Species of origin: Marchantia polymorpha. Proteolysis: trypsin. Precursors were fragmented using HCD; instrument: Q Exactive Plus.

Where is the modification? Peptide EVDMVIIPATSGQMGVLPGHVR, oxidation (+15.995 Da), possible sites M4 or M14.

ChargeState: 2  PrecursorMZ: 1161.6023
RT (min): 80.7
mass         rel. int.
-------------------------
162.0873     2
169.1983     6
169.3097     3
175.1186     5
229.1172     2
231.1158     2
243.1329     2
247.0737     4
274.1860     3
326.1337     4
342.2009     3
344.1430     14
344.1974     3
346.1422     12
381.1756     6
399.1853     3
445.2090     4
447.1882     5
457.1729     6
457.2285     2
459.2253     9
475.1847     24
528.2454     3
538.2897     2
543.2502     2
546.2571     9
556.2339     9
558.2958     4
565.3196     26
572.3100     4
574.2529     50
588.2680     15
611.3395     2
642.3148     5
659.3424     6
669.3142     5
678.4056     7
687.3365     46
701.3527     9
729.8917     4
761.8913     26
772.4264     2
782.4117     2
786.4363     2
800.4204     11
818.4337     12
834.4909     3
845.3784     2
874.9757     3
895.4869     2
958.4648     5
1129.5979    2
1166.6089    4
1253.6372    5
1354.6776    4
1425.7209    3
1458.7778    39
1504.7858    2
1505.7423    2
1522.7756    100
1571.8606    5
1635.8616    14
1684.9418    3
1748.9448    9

Looking at b5 at 574.2529, b6 at 687.3365 and y15 at 1522.7756, the match is with M14, not with M4. So it is M14: EVDMVIIPATSGQM[+15.9949]GVLPGHVR.

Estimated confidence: 0.99
Peak annotations: 1522.7756 [y15] | 574.2529 [b5] | 687.3365 [b6] | 1458.7778 [y15-CH4SO] | 565.3196 [y5] | 761.8913 [y15^2+] | 475.1847 [b4] | 344.1430 [b3] | 1635.8616 [y16] | 346.1422 [int(VDM)] | 818.4337 [y16^2+] | 800.4204 [b7] | 546.2571 [a5] | 1748.9448 [y17] | 459.2253 [int(DMVI)] | 678.4056 [y6] | 659.3424 [a6] | 457.1729 [b4-H2O] | 1571.8606 [y16-CH4SO] | 175.1186 [y1] | 447.1882 [a4] | 1253.6372 [y12] | 326.1337 [b3-H2O] | 445.2090 [int(VDMV)] | 729.8917 [y15-CH4SO^2+] | 1354.6776 [y13] | 247.0737 [int(DM)] | 1166.6089 [y11] | 1684.9418 [y17-CH4SO] | 834.4909 [y8] | 344.1974 [int(MVI)] | 1425.7209 [y14] | 874.9757 [y17^2+] | 274.1860 [y2] | 786.4363 [y16-CH4SO^2+] | 772.4264 [a7] | 1505.7423 [y15-NH3] | 1129.5979 [prec-CH4SO^2+] | 231.1158 [int(MV)] | 782.4117 [b7-H2O] | 229.1172 [b2]